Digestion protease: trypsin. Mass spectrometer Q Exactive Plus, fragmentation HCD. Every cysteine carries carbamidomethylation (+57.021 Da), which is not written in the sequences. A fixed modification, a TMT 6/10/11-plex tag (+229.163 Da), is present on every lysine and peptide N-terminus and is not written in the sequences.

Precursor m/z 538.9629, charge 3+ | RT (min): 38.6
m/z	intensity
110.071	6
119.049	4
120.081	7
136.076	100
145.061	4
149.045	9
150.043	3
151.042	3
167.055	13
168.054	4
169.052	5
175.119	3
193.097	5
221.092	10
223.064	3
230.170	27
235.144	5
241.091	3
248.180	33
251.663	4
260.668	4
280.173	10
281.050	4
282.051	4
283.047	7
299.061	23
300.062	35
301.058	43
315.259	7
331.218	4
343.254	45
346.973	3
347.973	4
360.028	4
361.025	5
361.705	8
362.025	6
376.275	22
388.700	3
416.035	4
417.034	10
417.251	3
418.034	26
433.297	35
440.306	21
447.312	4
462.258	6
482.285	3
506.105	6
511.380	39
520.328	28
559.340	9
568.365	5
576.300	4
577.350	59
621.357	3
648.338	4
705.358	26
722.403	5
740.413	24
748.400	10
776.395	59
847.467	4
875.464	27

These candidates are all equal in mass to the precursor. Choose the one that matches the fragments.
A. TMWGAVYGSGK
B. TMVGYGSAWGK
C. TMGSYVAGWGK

Option: A; peptide: TMWGAVYGSGK.

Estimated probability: 99%
Peak identities: y1 = 376.275, y2 = 433.297, y3 = 520.328, y3^2 = 260.668, y4 = 577.350, y5 = 740.413, b1 = 331.218, b2 = 462.258, b3 = 648.338, b4 = 705.358, b5 = 776.395, b6 = 875.464, y3-18^2 = 251.663, y4-18 = 559.340, y4-18^2 = 280.173, y5-18 = 722.403, y5-18^2 = 361.705, a5 = 748.400, a6 = 847.467, internal-GS = 145.061, internal-YG-28 = 193.097, internal-YG = 221.092, imm. Y = 136.076, intact tag = 230.170